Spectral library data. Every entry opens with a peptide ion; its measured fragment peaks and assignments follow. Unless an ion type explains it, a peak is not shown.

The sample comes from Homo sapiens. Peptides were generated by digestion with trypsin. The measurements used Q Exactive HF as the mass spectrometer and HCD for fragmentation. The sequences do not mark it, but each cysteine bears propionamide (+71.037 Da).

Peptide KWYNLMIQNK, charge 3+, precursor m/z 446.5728
705.367  27 b5
688.344  23 b5-NH3
677.374  11 a5
633.336  34 y5
592.280  17 b4
575.258  52 b4-NH3
502.297  95 y4
478.243  10 b3
391.194  13 int YNL
389.209  22 y3
372.185  45 y3-NH3
371.199  38 y3-H2O
261.154  71 y2
244.127  16 y2-NH3
159.091  23 W immonium
147.112  61 y1
136.075  72 Y immonium
130.086  34 y1-NH3
129.102  100 y1-H2O
104.053  98 M immonium
101.071  13 Q immonium
Confidence: very high

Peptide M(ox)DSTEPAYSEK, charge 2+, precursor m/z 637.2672
1011.452  21 y9
924.422  23 y8
823.374  9 y7
805.366  13 y7-H2O
694.339  100 y6
526.250  26 y4
363.188  34 y3
350.099  8 b3
328.149  7 int TEP
263.069  77 b2
199.072  29 b2-CH4SO
169.097  7 int PA
147.113  27 y1
136.076  8 Y immonium
130.087  11 y1-NH3
129.102  31 y1-H2O
102.055  9 E immonium
Confidence: very high